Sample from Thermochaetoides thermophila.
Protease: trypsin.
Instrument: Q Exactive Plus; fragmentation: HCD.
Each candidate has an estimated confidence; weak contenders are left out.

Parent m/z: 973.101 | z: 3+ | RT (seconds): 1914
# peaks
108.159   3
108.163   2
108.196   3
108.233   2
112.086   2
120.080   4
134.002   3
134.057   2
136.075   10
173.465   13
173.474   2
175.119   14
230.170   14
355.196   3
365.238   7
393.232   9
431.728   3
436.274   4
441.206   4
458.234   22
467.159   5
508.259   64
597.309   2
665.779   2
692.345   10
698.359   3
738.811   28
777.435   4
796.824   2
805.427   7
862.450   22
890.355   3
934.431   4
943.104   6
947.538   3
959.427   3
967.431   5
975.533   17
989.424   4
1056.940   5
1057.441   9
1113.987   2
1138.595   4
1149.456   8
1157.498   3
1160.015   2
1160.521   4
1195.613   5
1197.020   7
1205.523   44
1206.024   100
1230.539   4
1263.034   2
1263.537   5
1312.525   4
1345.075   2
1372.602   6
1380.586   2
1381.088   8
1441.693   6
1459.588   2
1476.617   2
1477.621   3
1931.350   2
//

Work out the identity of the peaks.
{"1206.024": "y20²⁺ iso1", "508.259": "b2", "1205.523": "y20²⁺", "738.811": "y11²⁺", "862.450": "b6", "458.234": "y4", "975.533": "b7", "230.170": "cleaved tag", "175.119": "y1", "136.075": "immonium Y", "692.345": "b4", "1057.441": "y17²⁺ iso1", "393.232": "b1", "1149.456": "y9-NH3", "365.238": "a1", "1197.020": "y20-NH3²⁺", "805.427": "b5", "1441.693": "b11", "1056.940": "y17²⁺", "967.431": "prec-NH3³⁺", "467.159": "YGMD internal", "1195.613": "b9", "1263.537": "y21²⁺ iso1", "441.206": "y4-NH3", "989.424": "y8-NH3", "1138.595": "b8", "777.435": "a5", "1312.525": "y10-NH3", "1230.539": "b18²⁺", "120.080": "immonium F", "947.538": "a7", "698.359": "y6-NH3", "355.196": "PSIG internal", "890.355": "y14²⁺", "1477.621": "y11 iso1", "597.309": "y5-NH3", "112.086": "immonium R-NH3", "1476.617": "y11", "1459.588": "y11-NH3", "1263.034": "y21²⁺"}

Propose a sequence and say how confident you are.
[TMT6plex]-YDPSIGIYGMDFYC[Carbamidomethyl]C[Carbamidomethyl]MTRPGER 99%

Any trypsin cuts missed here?
Missed cleavages: none.

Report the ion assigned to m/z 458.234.
That peak, m/z 458.234, is y4: the last 4 residues (PGER), charge 1+.